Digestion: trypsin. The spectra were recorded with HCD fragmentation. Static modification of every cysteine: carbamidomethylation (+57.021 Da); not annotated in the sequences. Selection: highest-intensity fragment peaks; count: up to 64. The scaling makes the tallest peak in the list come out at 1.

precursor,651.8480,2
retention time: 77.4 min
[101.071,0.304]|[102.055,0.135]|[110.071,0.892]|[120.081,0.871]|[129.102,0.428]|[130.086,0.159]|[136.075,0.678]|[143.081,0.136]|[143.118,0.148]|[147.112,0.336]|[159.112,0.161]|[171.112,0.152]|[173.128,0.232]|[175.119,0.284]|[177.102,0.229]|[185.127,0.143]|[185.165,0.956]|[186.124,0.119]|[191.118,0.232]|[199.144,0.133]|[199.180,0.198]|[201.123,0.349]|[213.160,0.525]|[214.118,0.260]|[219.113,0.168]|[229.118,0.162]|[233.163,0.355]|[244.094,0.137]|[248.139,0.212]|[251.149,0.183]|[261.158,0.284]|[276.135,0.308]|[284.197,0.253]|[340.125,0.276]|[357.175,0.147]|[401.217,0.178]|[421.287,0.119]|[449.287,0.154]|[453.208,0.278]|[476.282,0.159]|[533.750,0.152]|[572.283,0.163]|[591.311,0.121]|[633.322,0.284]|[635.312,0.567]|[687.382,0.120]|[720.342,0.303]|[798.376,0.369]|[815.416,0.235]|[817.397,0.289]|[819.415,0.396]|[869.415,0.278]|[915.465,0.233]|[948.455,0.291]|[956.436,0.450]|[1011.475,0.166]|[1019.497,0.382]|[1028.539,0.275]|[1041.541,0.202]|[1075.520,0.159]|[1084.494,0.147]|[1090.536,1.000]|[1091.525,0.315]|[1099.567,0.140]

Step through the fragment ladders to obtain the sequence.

A precursor at m/z 651.8480 with charge 2+ means a neutral mass of 1301.681 Da.

y series (read from the C-terminus; start 19.018, water plus a proton):
y1 175.119: +156.101 = R
y? 476.282: +301.163 = a gap of unknown composition
y? 591.311: +115.029 = D
y? 720.342: +129.031 = E
y? 819.415: +99.073 = V
y? 948.455: +129.040 = E
y? 1019.497: +71.042 = A
y? 1090.536: +71.039 = A
From the last y ion to the whole peptide (MH+): 212.15 = possibly L/I + V

b series, read from the N-terminus, beginning at a proton (1.007):
b2 213.160: +212.153 = possibly L/I + V
b3 284.197: +71.037 = A
b? 1041.541: +757.344 = a gap of unknown composition
Step from the last b ion to MH+ less water: 243.14 = possibly D + K, or R + S

From b 1041.541, y 476.282 and the neutral mass: 214.13 = possibly L/I + T
From b 1041.541, y 175.119 and the neutral mass: 87.04 = S

What the steps support is [212.153 Da]AAEVED[214.13 Da]SR; they leave the rest open.

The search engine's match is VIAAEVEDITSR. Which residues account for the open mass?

212.153: VI, 212.152 by calculation
214.13: IT, 214.132 by calculation
Peptide mass: 1301.683 Da (calculated).

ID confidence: very strong, 99%
Peak identities:
ion	m/z
y1	175.119
y4	476.282
y5	591.311
y6	720.342
y7	819.415
y8	948.455
y9	1019.497
y10	1090.536
b2	213.160
b3	284.197
b10	1041.541
a2	185.165
imm(E)	102.055